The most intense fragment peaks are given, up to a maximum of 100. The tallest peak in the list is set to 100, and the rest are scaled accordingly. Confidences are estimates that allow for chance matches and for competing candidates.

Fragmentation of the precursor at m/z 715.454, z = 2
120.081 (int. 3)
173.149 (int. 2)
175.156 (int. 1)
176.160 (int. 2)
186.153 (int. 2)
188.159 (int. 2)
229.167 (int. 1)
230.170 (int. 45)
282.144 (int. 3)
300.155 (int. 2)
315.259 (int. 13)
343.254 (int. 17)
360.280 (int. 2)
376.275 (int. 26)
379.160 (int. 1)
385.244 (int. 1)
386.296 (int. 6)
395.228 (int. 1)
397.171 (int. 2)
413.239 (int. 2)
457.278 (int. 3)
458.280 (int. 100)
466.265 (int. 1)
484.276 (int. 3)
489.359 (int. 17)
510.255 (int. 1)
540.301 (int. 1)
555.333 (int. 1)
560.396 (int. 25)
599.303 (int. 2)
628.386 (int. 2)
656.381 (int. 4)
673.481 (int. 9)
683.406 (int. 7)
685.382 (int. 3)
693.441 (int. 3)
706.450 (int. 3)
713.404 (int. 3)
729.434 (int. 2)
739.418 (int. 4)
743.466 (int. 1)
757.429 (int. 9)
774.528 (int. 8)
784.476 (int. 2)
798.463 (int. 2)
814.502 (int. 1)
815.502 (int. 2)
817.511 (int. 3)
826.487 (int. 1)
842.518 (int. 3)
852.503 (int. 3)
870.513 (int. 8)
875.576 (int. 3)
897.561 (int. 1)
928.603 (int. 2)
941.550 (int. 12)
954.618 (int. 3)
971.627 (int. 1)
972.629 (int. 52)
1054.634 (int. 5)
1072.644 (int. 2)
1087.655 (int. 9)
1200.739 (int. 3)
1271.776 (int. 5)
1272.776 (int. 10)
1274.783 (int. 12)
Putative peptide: (tmt)-LDPTTIALK(tmt) (99%)
Molecular formula: C60[13C]8H118N12[15N]2O18; Monoisotopic mass: 1428.8958 Da; Intensity explained: 80%; Bonds covered: 8 of 8; Protein match: Acetyl-CoA carboxylase, isoform A (Acc, A1Z784); Species: Drosophila melanogaster
Annotated peaks: 376.275 y1, 489.359 y2, 560.396 y3, 673.481 y4, 774.528 y5, 875.576 y6, 972.629 y7, 1087.655 y8, 343.254 b1, 458.280 b2, 555.333 b3, 656.381 b4, 757.429 b5, 870.513 b6, 941.550 b7, 1054.634 b8, 954.618 y7-H2O, 739.418 b5-H2O, 852.503 b6-H2O, 315.259 a1, 628.386 a4, 729.434 a5, 842.518 a6, 706.450 parent-H2O^2, 282.144 PTT-H2O internal, 300.155 PTT internal, 413.239 PTTI internal, 484.276 PTTIA internal, 230.170 tag ion

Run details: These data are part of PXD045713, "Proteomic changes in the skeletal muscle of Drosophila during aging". Sample: Drosophila melanogaster. The sample: run type: fraction series; strain: w1118; material: thorax (skeletal muscle), male; mixed conditions: age 1 week and 8 weeks; fraction: 3. Enzyme: trypsin. Peptides were fragmented with HCD and the spectra were recorded on Orbitrap Fusion.